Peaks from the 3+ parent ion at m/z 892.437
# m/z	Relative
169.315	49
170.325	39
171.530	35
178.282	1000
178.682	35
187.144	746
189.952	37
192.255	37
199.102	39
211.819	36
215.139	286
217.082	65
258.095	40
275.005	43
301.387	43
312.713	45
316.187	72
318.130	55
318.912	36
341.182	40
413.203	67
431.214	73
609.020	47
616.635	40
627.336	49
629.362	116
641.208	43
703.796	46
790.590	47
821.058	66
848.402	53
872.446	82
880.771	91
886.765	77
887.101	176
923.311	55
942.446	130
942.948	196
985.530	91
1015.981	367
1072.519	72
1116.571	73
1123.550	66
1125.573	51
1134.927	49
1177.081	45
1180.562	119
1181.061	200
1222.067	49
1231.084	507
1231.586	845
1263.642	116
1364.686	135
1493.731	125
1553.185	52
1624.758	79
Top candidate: TITDTLFSTAMETFMLENPDAAKK (0.99)
Modified residues: none
Elemental formula: C117H187N27O40S2
Calculated mass: 2674.2870 Da
Explained intensity: 69%
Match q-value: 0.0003
Species: Bacillus subtilis
Annotation:
* 187.144 = a2
* 215.139 = b2
* 217.082 = internal-TD
* 316.187 = b3
* 318.130 = internal-TDT
* 413.203 = b4-H2O
* 431.214 = b4
* 627.336 = b6-H2O
* 629.362 = y6
* 821.058 = y22 3+
* 848.402 = y15 2+
* 872.446 = y8
* 886.765 = precursor-NH3 3+
* 887.101 = precursor-NH3 3+ isotope
* 942.446 = y17 2+
* 942.948 = y17 2+ isotope
* 985.530 = y9
* 1015.981 = y18 2+
* 1072.519 = y19 2+
* 1116.571 = y10
* 1180.562 = y21 2+
* 1181.061 = y21 2+ isotope
* 1231.084 = y22 2+
* 1231.586 = y22 2+ isotope
* 1263.642 = y11
* 1364.686 = y12
* 1493.731 = y13
* 1624.758 = y14

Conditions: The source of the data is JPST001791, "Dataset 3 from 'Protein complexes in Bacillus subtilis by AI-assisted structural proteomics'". Organism(s): Bacillus subtilis subsp. subtilis str. 168. Sample details: strain: 168; material: cells, soluble proteome; treatment: in-cell crosslinking with DSSO; extract: crosslinked peptides enriched by cation exchange and size exclusion chromatography. The peptides result from digestion with trypsin. Source instrument: Orbitrap Fusion Lumos.